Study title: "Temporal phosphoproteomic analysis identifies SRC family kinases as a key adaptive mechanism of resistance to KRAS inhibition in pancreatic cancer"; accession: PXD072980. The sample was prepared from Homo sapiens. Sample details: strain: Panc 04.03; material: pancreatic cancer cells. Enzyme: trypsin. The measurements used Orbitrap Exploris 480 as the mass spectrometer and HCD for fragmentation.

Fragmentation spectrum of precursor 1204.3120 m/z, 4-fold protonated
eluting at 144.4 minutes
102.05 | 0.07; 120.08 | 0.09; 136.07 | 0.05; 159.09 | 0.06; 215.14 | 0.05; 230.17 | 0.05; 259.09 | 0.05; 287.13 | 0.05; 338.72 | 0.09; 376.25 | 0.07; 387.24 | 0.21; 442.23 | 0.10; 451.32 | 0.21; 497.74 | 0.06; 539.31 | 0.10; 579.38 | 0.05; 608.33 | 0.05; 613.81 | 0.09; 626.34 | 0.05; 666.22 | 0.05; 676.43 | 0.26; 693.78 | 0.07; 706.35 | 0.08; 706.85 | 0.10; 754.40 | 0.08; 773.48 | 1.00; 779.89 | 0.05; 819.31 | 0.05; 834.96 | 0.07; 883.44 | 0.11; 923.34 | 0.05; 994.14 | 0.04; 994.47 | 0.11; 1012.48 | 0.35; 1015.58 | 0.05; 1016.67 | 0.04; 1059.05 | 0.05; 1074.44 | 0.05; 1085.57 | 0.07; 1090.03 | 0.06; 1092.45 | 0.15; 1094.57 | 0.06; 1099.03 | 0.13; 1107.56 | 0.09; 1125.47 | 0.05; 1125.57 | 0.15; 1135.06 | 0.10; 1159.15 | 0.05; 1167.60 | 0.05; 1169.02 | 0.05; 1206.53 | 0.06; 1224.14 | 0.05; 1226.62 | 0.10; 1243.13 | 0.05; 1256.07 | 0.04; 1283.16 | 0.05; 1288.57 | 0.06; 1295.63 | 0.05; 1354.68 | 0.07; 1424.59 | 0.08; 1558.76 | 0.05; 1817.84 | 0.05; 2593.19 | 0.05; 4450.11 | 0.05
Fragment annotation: imm E = 102.05; imm F = 120.08; imm Y = 136.07; int IT = 215.14; int EE = 259.09; int TQG = 287.13; y3^2+ = 338.72; b1 = 376.25; y4^2+ = 387.24; y1 = 451.32; b2 = 539.31; y2 = 579.38; b3-H2O = 608.33; b3 = 626.34; int PY(ph)STH = 666.22; y3 = 676.43; b4 = 754.40; y4 = 773.48; y11^2+ = 834.96; b5 = 883.44; b6-H2O = 994.47; b6 = 1012.48; y6 = 1015.58; y15-H2O^2+ = 1090.03; y15^2+ = 1099.03; b7-H2O = 1107.56; b7 = 1125.57; b8 = 1226.62; y17^2+ = 1256.07; b9 = 1354.68; b11 = 1558.76
Top hit: (tmtpro)-AYSQEEITQGFEETGDTLY(ph)APY(ph)STHFQLQNQPPQK(tmtpro)
Posterior probability: 60%
Runners-up: (tmtpro)-AYSQEEITQGFEETGDTLY(ph)APYST(ph)HFQLQNQPPQK(tmtpro) (15%); (tmtpro)-AYSQEEITQGFEETGDTLY(ph)APYS(ph)THFQLQNQPPQK(tmtpro) (10%)
The doubt is over which residue is modified.
Organism: Homo sapiens
Precursor neutral mass: 4813.219 Da